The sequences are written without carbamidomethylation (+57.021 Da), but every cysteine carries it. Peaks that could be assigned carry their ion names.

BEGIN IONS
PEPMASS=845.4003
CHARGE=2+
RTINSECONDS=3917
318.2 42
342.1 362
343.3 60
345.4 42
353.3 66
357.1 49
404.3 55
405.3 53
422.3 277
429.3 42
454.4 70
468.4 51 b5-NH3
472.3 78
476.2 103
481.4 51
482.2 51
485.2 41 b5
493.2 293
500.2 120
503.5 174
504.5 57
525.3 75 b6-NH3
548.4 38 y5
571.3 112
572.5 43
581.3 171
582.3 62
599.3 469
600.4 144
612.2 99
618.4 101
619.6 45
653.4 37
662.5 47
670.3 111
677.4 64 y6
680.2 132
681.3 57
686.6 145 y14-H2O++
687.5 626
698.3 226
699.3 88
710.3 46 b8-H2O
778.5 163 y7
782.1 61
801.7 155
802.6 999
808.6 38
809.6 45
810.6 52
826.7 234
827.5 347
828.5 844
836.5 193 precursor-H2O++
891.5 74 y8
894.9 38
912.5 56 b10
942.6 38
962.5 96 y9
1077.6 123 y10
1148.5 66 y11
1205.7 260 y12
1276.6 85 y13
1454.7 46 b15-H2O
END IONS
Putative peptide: QGDLAGADALTENTDAK
Conf.: secure
Modifications: none; Theoretical neutral mass: 1688.7853 Da; Precursor mass error: +0.4 ppm; Protein match: Protein SHQ1 (SHQ1, P40486); Taxon: Saccharomyces cerevisiae; Precursor neutral mass: 1688.786 Da

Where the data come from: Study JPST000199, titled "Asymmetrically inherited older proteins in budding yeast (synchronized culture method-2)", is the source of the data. Species sampled: Saccharomyces cerevisiae. The study seeks yeast proteins whose older copies are preferentially retained by mother cells at division, which may contribute to replicative aging. Virgin G1 cells were grown through one synchronized cycle while newly synthesized proteins were labelled with stable-isotope amino acids; mother and daughter cells were then separated and their proteomes analysed in three datasets, each fractionated. Experimental condition: run type: fraction series; material: mother cells; time: one synchronized cell cycle from virgin G1 cells; fraction: 1. The proteins underwent trypsin digestion. Instrument for these spectra: LTQ Orbitrap. Fragments were measured at unit resolution, so match them within 0.5 m/z.